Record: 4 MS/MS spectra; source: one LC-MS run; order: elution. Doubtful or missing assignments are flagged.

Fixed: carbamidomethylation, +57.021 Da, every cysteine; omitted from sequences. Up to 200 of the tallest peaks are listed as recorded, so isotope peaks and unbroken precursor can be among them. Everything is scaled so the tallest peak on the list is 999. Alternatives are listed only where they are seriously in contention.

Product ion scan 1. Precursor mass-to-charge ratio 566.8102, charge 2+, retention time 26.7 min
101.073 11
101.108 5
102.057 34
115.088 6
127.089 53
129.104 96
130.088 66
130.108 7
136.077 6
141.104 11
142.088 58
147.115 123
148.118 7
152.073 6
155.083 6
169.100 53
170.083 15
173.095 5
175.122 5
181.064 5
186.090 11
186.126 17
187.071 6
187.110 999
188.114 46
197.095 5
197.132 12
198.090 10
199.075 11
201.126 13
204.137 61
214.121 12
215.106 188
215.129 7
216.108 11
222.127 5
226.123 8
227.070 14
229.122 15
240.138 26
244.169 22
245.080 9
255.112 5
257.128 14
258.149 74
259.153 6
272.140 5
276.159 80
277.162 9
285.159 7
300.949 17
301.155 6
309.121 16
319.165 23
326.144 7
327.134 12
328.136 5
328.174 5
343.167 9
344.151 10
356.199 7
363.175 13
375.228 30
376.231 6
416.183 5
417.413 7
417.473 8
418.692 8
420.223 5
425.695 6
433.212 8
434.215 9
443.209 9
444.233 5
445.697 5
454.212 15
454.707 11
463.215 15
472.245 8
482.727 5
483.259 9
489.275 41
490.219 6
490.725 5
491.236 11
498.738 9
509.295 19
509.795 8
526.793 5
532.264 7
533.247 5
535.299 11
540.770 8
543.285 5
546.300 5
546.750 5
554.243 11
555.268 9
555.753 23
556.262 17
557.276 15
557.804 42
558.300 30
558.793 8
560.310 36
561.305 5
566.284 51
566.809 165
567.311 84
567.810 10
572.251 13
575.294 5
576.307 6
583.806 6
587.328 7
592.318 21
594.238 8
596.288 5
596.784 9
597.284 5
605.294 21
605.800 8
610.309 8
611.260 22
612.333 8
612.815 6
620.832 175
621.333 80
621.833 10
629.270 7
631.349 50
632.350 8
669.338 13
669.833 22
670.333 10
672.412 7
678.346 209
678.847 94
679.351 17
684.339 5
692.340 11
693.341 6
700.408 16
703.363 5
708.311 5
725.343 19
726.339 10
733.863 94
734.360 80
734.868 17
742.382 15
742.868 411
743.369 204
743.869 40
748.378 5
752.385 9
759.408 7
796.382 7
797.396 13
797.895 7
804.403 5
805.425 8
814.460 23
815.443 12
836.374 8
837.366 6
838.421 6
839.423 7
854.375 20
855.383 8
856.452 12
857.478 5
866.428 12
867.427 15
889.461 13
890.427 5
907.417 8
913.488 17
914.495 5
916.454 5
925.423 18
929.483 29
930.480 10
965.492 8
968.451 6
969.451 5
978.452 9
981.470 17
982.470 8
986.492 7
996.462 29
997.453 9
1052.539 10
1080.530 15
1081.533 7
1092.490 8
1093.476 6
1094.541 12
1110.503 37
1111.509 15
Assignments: y1 +K = 147.115 | y2 +G = 204.137 | y3 +N[Deamidated] = 319.165 | y4 +N = 433.212 | y5 +I = 546.300 | y9²⁺ = 509.295 | b2 +DR = 272.140 | b5 +ITT = 587.328 | b6 +I = 700.408 | b7 +N = 814.460 | b8 +N[Deamidated] = 929.483 | y1-H2O = 129.104 | y1-NH3 = 130.088 | y2-H2O = 186.126 | y2-NH3 = 187.110 | y3-H2O = 301.155 | y4-NH3 = 416.183 | b2-NH3 = 255.112 | b5-H2O²⁺ = 285.159 | a6 = 672.412 | precursor-H2O²⁺ = 557.804 | precursor²⁺ = 566.809 | int INN[Deamidated] = 343.167 | imm(K) = 101.108 | y1-H2O+i = 130.108 | y1+i = 148.118 | y2-NH3+i = 188.114 | y9²⁺+i = 509.795 | precursor²⁺+i = 567.311 | precursor²⁺+2i = 567.810 | b8+i = 930.480
Rank 1: DRITTINN[Deamidated]GK
Estimated probability: 0.98
Elemental formula: C46H81N15O18
Error: +15.4 ppm
Share of listed intensity explained: 35%
Bond coverage: 7 of 9

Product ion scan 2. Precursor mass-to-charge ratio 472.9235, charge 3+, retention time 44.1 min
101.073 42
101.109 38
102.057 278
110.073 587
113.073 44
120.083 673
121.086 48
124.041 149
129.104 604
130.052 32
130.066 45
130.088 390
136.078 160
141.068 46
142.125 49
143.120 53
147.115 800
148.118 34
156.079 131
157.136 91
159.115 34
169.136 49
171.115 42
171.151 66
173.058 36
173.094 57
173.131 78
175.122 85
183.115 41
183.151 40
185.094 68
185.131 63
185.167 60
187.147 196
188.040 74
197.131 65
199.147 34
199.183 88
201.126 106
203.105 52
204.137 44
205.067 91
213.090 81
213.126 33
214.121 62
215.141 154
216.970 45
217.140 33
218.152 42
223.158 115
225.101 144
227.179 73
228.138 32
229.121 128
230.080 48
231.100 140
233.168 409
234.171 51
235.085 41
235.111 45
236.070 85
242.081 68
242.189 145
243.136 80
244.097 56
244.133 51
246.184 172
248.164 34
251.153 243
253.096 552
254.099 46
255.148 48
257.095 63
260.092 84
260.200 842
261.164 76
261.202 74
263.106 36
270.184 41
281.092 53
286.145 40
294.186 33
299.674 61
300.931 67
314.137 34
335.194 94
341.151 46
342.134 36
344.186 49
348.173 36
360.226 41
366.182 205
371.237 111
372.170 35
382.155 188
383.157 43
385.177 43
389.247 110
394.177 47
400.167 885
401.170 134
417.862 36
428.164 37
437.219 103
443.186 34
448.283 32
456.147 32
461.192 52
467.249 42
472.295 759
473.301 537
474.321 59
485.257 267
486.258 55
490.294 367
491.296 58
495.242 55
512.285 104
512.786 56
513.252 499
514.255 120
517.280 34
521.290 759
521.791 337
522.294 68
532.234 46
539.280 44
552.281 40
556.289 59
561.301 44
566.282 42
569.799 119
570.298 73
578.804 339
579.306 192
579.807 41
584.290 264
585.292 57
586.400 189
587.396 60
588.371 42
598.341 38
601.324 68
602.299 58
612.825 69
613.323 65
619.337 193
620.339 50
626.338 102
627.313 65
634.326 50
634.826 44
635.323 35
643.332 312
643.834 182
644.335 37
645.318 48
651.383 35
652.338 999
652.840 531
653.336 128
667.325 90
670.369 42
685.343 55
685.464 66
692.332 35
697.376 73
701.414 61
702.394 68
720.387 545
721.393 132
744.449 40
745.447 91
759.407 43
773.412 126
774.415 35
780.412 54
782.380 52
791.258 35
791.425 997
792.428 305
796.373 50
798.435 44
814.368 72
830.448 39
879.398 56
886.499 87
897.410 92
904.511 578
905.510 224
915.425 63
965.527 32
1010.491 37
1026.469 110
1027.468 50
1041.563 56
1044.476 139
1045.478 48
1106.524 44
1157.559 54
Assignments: y1 +K = 147.115 | y2 +L = 260.200 | y3 +E = 389.247 | y4 +T = 490.294 | y5 +E = 619.337 | y6 +T = 720.387 | y7 +A = 791.425 | y8 +L = 904.511 | y9 +H = 1041.563 | y9²⁺ = 521.290 | y10²⁺ +D = 578.804 | y11²⁺ +F = 652.338 | b2 +IF = 261.164 | b4 +DH = 513.252 | b5 +L = 626.338 | b6 +A = 697.376 | b10 = 1157.559 | y1-H2O = 129.104 | y1-NH3 = 130.088 | y2-H2O = 242.189 | y3-H2O = 371.237 | y5-H2O = 601.324 | y7-H2O = 773.412 | y8-H2O = 886.499 | y9-H2O²⁺ = 512.285 | y10-H2O²⁺ = 569.799 | y11-H2O²⁺ = 643.332 | b4-H2O = 495.242 | b7-H2O = 780.412 | a2 = 233.168 | a4 = 485.257 | a5 = 598.341 | precursor-NH3³⁺ = 467.249 | int LA-CO = 157.136 | int AT = 173.094 | int LA = 185.131 | int TE-CO = 203.105 | int TE-H2O = 213.090 | int EL-CO = 215.141 | int HL-CO = 223.158 | int DH-CO = 225.101 | int TE = 231.100 | int FD-CO = 235.111 | int EL = 243.136 | int HL = 251.153 | int DH = 253.096 | int FD = 263.106 | int TEL = 344.186 | int DHL = 366.182 | int FDH = 400.167 | int DHLA = 437.219 | int TETE = 461.192 | imm(K) = 101.109 | imm(E) = 102.057 | imm(H) = 110.073 | imm(F) = 120.083 | imm(F)+i = 121.086 | y1+i = 148.118 | a2+i = 234.171 | int DH+i = 254.099 | y2+i = 261.202 | int FDH+i = 401.170 | a4+i = 486.258 | y4+i = 491.296 | y9-H2O²⁺+i = 512.786 | b4+i = 514.255 | y9²⁺+i = 521.791 | y9²⁺+2i = 522.294 | y10-H2O²⁺+i = 570.298 | y10²⁺+i = 579.306 | y10²⁺+2i = 579.807 | y5+i = 620.339 | y11-H2O²⁺+i = 643.834 | y11-H2O²⁺+2i = 644.335 | y11²⁺+i = 652.840 | y11²⁺+2i = 653.336 | y6+i = 721.393 | y7-H2O+i = 774.415 | y7+i = 792.428 | y8+i = 905.510
Rank 1: IFDHLATETELK
Estimated probability: 0.99
Elemental formula: C64H101N15O21
Error: +13.4 ppm
Share of listed intensity explained: 68%
Bond coverage: 11 of 11
Protein's organism: Carnobacterium maltaromaticum

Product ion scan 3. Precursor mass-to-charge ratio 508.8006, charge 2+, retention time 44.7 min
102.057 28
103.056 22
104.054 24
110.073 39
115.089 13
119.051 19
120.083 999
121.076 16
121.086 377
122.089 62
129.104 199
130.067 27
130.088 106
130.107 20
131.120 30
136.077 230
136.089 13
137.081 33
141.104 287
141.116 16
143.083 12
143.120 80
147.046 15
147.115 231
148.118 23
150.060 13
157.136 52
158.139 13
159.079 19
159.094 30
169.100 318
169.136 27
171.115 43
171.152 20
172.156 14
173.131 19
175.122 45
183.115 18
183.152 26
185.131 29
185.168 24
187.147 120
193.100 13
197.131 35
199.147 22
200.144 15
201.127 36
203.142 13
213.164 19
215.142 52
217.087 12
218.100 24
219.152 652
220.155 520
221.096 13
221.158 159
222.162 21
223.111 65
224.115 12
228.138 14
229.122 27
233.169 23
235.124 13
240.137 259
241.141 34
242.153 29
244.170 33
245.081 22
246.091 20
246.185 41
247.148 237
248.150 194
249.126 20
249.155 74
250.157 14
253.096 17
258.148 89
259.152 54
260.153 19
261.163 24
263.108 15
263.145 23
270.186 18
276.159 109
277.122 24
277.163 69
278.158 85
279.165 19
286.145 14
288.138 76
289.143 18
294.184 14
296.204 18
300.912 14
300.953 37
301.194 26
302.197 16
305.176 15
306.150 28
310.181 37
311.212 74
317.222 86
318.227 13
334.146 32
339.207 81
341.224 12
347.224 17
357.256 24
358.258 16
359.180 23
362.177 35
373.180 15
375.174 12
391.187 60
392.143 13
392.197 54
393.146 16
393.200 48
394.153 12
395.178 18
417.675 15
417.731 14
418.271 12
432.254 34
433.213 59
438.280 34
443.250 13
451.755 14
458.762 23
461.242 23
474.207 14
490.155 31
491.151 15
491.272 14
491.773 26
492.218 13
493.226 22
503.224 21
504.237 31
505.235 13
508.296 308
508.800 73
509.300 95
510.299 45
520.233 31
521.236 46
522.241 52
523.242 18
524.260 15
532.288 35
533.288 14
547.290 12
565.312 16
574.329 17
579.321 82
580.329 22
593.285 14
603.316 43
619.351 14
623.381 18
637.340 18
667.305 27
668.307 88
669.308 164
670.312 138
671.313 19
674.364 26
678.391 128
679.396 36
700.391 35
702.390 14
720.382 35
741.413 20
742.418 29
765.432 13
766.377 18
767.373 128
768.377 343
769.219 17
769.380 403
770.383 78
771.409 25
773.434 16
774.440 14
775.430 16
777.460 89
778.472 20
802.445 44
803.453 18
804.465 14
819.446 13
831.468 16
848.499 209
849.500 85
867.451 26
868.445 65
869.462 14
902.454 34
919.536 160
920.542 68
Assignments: y1 +K = 147.115 | y2 +V = 246.185 | y3 +A = 317.222 | y4 +D = 432.254 | y5 +F = 579.321 | y6 +V = 678.391 | y7 +V = 777.460 | y8 +A = 848.499 | y9 +A = 919.536 | b2 +PA = 169.100 | b3 +A = 240.137 | b4 +V = 339.207 | b5 +V = 438.280 | b8 +FDA = 771.409 | y1-H2O = 129.104 | y1-NH3 = 130.088 | y8-NH3 = 831.468 | y9-NH3²⁺ = 451.755 | a2 = 141.104 | a4 = 311.212 | precursor²⁺ = 508.800 | int AAV = 242.153 | int AVV = 270.186 | int DAV = 286.145 | int FDA = 334.146 | int AAVV = 341.224 | int VFD = 362.177 | int VFDA = 433.213 | imm(F) = 120.083 | y1-H2O+i = 130.107 | y1+i = 148.118 | b3+i = 241.141 | y3+i = 318.227 | y5+i = 580.329 | y6+i = 679.396 | y8+i = 849.500 | y9+i = 920.542
Rank 1: PAAVVFDAVK
Estimated probability: 0.99
Elemental formula: C48H77N11O13
Error: +16.1 ppm
Share of listed intensity explained: 33%
Bond coverage: 9 of 9
Protein's organism: Carnobacterium maltaromaticum

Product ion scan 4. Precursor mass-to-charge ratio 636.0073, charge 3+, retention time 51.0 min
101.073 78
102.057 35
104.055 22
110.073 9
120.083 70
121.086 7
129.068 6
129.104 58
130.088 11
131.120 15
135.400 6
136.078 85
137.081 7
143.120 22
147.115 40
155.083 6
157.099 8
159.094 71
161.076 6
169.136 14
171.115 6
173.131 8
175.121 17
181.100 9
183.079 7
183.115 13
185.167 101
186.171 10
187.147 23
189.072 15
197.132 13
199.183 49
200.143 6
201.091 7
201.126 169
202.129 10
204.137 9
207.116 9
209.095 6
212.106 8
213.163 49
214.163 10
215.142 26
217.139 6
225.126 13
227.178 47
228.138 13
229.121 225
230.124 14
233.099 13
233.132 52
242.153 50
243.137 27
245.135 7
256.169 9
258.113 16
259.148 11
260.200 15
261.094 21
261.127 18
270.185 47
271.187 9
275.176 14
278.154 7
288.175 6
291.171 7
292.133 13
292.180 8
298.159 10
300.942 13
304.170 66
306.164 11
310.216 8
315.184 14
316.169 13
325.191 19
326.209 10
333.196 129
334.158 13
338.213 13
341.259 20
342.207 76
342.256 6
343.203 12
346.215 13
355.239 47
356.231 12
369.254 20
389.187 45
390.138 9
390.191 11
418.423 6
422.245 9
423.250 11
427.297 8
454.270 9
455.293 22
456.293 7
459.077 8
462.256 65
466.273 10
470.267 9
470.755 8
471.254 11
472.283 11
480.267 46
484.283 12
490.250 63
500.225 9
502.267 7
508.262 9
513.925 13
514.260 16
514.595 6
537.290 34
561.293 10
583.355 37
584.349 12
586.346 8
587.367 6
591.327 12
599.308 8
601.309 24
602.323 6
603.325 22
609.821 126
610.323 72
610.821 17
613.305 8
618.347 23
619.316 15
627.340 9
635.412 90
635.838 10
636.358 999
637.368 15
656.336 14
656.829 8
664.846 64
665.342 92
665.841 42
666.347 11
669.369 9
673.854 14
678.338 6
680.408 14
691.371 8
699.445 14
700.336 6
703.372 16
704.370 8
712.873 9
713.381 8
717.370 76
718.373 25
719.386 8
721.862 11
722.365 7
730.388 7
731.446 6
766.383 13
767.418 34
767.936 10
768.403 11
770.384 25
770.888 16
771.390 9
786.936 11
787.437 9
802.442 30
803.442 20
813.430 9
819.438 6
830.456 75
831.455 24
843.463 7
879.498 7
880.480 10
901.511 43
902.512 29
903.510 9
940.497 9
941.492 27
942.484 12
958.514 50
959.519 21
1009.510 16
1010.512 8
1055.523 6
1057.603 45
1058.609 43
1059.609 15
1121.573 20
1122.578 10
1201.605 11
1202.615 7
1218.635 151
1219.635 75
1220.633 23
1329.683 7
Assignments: nothing assigned
Rank 1: no reliable match

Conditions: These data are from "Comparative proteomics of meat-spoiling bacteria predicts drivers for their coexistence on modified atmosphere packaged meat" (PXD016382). Recorded for this sample: material: bacterial cells; medium: meat simulation medium; time: exponential growth phase. The sample was digested using trypsin. The mass spectrometer used was Q Exactive HF-X, with HCD as the fragmentation method.